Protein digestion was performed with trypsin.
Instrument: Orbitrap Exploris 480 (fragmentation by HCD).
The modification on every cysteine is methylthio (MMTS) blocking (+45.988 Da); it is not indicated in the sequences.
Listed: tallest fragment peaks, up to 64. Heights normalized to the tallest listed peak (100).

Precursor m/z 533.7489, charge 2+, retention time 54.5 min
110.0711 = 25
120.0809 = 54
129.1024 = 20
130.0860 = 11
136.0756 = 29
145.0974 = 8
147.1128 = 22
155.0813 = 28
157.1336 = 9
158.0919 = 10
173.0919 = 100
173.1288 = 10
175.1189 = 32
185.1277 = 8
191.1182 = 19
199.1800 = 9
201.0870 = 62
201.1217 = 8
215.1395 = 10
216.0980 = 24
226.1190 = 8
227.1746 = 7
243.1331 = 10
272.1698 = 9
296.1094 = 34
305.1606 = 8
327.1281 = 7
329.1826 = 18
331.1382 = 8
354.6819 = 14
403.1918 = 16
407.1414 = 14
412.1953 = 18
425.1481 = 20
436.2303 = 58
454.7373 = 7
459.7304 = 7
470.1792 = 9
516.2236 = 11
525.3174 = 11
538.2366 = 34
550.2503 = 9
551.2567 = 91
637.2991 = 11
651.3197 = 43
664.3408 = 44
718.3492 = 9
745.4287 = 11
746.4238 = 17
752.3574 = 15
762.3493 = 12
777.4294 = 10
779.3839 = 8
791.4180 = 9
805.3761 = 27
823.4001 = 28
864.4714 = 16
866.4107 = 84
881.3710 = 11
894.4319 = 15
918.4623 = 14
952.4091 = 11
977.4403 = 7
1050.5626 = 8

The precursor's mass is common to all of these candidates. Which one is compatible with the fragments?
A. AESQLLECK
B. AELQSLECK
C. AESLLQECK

Best fit: A

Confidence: confident
Peak assignments: 129.1024 y1-H2O; 130.0860 y1-NH3; 147.1128 y1; 173.0919 a2; 201.0870 b2; 296.1094 y2; 329.1826 internal-SQL; 407.1414 y3-H2O; 425.1481 y3; 538.2366 y4; 651.3197 y5; 762.3493 y6-NH3; 779.3839 y6; 866.4107 y7; 977.4403 y8-H2O
Likely interfering peptide: AFGHHSVSLLDGGFR (3+, m/z 533.94): 175.1189 y1; 436.2303 y4; 550.2503 b5; 551.2567 y5; 664.3408 y6; 777.4294 y7; 1050.5626 y10